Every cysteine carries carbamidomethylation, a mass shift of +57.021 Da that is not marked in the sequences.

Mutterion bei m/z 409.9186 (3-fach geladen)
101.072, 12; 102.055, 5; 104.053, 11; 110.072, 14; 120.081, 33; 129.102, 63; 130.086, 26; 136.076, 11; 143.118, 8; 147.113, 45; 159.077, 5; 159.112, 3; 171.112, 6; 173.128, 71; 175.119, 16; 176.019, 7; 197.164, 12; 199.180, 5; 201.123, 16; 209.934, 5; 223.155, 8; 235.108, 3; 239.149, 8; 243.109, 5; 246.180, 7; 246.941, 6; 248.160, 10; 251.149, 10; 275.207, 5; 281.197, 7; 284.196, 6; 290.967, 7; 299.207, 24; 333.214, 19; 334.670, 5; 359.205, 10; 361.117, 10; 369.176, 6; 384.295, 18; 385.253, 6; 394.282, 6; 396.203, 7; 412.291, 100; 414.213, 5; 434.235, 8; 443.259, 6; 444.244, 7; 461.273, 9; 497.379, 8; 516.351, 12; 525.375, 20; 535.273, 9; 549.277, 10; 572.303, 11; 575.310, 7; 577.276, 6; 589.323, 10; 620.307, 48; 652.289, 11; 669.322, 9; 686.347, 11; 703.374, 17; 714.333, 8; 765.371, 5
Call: KGLLINQQSVK
Estimated probability: 99%
Close rivals: none in contention
Chemical formula: C54H98N16O16
Precursor mass error: -0.6 ppm
Bond coverage: 7 of 10
Protein match: Tektin-like protein 1 (TEKTL1, Q8IYK2)
Residues: 170-180
Observed mass: 1226.734 Da
Order taken from the database: K1-L3, N6-Q7
Ions assigned: {"y1": 147.113, "y2": 246.180, "y3": 333.214, "y4": 461.273, "y6": 703.374, "b3": 299.207, "b4": 412.291, "b5": 525.375, "y1-18": 129.102, "y1-17": 130.086, "y4-18": 443.259, "y4-17": 444.244, "y5-17": 572.303, "y6-17": 686.347, "b3-18": 281.197, "b4-18": 394.282, "a4": 384.295, "a5": 497.379, "int(GLL)": 284.196, "imm Q": 101.072}

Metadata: Organism: Homo sapiens. Enzyme: trypsin. Fragmentation = HCD.